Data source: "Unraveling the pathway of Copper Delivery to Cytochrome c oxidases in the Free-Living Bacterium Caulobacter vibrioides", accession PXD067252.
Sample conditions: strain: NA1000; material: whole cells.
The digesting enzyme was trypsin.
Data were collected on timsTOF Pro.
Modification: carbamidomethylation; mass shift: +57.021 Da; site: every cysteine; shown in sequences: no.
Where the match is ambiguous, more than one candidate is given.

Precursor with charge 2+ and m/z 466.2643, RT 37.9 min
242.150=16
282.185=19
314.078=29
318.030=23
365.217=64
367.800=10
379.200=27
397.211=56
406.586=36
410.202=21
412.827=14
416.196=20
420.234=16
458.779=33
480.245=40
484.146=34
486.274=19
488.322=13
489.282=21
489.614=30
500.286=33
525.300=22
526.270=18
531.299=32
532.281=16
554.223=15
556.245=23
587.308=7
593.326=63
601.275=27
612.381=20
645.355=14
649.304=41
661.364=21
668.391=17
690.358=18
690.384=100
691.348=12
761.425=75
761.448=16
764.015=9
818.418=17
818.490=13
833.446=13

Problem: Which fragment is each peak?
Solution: 365.217 y3 +AFK, 480.245 y4 +D, 593.326 y5 +L, 690.384 y6 +P, 761.425 y7 +A, 242.150 b3 +GLA, 397.211 internal-APLD

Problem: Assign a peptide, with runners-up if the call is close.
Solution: GLAPLDAFK
Confidence in the match: secure, 99%
Next best: none found

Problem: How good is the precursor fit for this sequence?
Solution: The theoretical m/z is 466.2660, which gives an error of -3.7 ppm.

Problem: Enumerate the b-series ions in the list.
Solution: b3.

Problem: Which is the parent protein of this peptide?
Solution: Glutamine--fructose-6-phosphate aminotransferase [isomerizing] (glmS, Q9ABV2), residues 138 to 146.